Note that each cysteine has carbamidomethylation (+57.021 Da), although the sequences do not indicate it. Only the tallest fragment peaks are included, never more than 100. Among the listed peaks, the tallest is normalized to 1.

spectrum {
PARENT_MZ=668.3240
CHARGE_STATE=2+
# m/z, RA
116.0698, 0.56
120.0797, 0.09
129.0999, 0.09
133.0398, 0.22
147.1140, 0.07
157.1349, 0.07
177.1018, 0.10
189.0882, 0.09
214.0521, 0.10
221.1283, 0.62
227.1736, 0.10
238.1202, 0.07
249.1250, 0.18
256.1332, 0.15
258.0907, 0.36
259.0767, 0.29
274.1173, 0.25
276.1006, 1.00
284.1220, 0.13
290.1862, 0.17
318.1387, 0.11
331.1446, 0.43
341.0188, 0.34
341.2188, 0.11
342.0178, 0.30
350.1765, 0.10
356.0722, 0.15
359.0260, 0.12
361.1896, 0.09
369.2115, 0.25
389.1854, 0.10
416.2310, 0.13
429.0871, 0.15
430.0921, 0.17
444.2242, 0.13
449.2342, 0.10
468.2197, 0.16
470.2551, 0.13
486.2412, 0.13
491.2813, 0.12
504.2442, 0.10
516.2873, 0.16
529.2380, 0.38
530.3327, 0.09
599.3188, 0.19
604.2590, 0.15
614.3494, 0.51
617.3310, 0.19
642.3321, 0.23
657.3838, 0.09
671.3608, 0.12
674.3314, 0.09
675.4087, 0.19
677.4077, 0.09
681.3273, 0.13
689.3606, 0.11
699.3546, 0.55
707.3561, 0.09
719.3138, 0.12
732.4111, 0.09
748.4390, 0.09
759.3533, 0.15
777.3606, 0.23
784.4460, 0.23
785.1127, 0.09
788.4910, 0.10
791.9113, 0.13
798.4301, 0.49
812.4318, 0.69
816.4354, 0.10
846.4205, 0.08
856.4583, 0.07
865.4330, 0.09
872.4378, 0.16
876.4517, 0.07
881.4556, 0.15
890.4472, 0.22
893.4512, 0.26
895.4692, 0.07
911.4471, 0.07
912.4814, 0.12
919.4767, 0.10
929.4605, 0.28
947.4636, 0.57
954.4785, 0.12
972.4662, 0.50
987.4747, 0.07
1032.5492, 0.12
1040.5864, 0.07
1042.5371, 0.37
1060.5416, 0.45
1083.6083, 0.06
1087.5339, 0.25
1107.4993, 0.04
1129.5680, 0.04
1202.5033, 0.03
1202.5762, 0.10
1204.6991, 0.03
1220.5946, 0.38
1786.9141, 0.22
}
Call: TFPSALCLGICP [confident, 99%]
Chemical formula: C59H94N14O17S2; Theoretical neutral mass: 1334.6363 Da; Mass error: -2.1 ppm; Explained intensity: 45%; Measured neutral mass: 1334.633 Da
Peak labels: y1 = 116.07 | imm(F) = 120.08 | a2 = 221.13 | b2 = 249.13 | y2-18 = 258.09 | y2 = 276.10 | int(CLG) = 331.14 | int(PSAL) = 369.21 | y3 = 389.19 | int(LCLG) = 444.22 | b5-18 = 486.24 | b5 = 504.24 | b6-18 = 599.32 | b6 = 617.33 | int(PSALCL) = 642.33 | y6 = 719.31 | b7-18 = 759.35 | b7 = 777.36 | b8-18 = 872.44 | b8 = 890.45 | a9 = 919.48 | b9-18 = 929.46 | b9 = 947.46 | y9-18 = 972.47 | a10 = 1032.55 | b10-18 = 1042.54 | b10 = 1060.54 | y10 = 1087.53 | b11-18 = 1202.58 | b11 = 1220.59

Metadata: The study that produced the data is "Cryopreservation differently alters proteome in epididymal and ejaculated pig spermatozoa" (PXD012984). Material from Sus scrofa domesticus was analysed. The sample: material: spermatozoa. Protease for the digest: trypsin. Data acquired on TripleTOF 5600.